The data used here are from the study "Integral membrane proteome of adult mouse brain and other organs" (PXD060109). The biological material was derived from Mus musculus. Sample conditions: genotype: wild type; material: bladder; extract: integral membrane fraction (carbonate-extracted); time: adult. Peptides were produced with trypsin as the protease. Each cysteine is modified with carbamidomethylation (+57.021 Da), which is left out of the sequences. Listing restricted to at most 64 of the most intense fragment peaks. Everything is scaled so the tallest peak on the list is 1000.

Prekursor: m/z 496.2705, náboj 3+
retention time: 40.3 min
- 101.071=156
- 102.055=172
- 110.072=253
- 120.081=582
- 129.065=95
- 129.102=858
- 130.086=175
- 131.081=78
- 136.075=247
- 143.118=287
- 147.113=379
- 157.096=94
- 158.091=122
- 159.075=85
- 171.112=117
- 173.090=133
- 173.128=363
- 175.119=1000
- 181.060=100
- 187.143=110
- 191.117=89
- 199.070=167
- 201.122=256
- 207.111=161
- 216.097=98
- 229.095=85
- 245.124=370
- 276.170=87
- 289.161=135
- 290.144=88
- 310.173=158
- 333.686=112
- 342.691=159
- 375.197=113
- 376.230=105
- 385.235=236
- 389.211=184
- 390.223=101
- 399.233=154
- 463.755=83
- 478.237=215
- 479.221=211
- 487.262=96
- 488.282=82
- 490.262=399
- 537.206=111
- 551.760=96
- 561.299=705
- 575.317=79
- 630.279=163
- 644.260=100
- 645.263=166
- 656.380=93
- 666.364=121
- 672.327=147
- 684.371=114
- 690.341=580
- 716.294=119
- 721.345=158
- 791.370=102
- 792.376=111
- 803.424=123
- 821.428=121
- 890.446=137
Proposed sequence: GRKPSASLEATVDR
Confidence: almost certain, 99%
Other possibilities: n/a
Theoretical neutral mass: 1485.7900 Da | Explained intensity: 36% | Bond coverage: 8 of 13 | Protein: Small ribosomal subunit protein mS31 (Mrps31, Q61733) | Protein's organism: Mus musculus | Measured neutral mass: 1485.790 Da | Order not shown by the fragments: G1-A6
Fragment assignments: E immonium = 102.055, y1-NH3 = 158.091, y1 = 175.119, y2 = 290.144, b7-H2O 2+ = 333.686, b7 2+ = 342.691, y3 = 389.211, b8-H2O 2+ = 390.223, b8 2+ = 399.233, b9 2+ = 463.755, y4 = 490.262, y5 = 561.299, a7 = 656.380, b7-H2O = 666.364, y6-H2O = 672.327, b7 = 684.371, y6 = 690.341, y7 = 803.424, y8 = 890.446